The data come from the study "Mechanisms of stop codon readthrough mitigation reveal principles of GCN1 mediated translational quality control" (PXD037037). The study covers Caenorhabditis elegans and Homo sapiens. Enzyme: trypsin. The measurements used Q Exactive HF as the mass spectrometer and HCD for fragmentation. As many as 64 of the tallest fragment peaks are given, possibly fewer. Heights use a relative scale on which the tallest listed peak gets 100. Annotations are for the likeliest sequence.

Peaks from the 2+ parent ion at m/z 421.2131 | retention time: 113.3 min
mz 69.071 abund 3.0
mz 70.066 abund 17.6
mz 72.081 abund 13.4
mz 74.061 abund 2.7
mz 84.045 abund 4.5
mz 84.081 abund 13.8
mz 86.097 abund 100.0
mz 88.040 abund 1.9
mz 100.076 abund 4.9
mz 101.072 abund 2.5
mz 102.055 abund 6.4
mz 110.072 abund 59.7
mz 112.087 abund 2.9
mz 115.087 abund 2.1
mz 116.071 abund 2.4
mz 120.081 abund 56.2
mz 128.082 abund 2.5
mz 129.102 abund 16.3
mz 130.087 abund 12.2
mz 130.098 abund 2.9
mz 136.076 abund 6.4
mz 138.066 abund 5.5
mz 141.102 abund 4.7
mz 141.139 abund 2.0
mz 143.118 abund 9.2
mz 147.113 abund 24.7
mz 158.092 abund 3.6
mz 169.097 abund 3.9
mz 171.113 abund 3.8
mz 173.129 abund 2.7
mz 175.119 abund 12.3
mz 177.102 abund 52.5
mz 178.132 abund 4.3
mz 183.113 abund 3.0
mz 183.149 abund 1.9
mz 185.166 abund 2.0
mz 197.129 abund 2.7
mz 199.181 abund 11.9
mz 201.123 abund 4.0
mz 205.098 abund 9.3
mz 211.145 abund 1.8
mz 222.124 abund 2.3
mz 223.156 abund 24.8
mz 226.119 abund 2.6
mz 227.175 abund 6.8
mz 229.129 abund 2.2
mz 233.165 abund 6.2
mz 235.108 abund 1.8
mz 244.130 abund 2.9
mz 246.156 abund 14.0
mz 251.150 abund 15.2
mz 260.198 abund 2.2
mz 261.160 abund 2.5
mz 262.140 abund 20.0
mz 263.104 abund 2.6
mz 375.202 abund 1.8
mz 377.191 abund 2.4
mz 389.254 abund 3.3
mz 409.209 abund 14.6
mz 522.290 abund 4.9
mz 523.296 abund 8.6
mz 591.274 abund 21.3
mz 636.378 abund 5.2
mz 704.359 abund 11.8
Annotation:
ion	m/z
y1	175.12
y2	246.16
y3	375.20
y5	591.27
y6	704.36
b2	251.15
y1-NH3	158.09
y2-NH3	229.13
a2	223.16
immonium E-H2O	84.05
immonium L/I	86.10
immonium E	102.06
immonium H	110.07
immonium R-NH3	112.09
Proposed peptide: HLSEEAR (0.95)
PTMs: none | Elemental formula: C34H56N12O13 | Calculated mass: 840.4090 Da | Precursor mass error: +3.2 ppm | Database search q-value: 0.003 | Protein's organism: Caenorhabditis elegans | Termini: one end was not made by the enzyme | Stretches of unproven order: S3-E4